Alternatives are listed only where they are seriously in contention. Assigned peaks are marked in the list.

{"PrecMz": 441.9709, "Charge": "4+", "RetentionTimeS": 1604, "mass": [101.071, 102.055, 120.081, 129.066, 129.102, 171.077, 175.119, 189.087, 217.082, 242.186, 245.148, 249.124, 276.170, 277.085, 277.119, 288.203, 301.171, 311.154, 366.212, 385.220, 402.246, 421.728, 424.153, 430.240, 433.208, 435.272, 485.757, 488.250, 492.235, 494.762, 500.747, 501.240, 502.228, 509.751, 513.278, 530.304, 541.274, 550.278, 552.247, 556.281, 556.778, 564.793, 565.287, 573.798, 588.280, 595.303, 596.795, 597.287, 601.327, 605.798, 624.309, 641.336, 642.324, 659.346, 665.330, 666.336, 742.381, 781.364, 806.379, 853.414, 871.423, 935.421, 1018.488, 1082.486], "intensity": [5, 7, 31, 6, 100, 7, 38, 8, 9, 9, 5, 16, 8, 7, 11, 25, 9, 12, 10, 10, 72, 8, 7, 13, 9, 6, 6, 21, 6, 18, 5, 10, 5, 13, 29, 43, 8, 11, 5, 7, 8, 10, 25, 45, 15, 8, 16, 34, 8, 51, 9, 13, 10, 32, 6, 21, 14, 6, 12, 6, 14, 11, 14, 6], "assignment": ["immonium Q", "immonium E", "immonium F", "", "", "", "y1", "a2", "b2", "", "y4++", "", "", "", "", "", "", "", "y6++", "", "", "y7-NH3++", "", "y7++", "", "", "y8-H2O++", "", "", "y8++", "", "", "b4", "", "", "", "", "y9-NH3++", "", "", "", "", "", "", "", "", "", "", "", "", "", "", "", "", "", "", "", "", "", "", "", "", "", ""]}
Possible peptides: {"SEREFQEQLESARR": "secure"}
Formula: C72H117N25O27 | Precursor mass error: -0.3 ppm | Bonds covered: 7 of 13 | From protein: Methylcrotonoyl-CoA carboxylase subunit alpha, mitochondrial (Mccc1, Q99MR8) | Species: Mus musculus | Order taken from the database: S1-E2, R3-E4, F5-Q6, L9-E10, S11-R13
Likely interfering peptide: IKFEM(ox)EQNLR (3+, m/z 441.90): 242.186 -> b2; 288.203 -> y2; 402.246 -> y3; 530.304 -> y4; 659.346 -> y5; 665.330 -> b5; 806.379 -> y6; 935.421 -> y7

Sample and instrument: The origin of the sample is Mus musculus. Recorded for this sample: material: keratinocytes; genotype: Cre-inducible TurboID-MAP3K1 transgenic. Digestion enzyme: trypsin. Instrument and fragmentation method: Orbitrap Eclipse, HCD.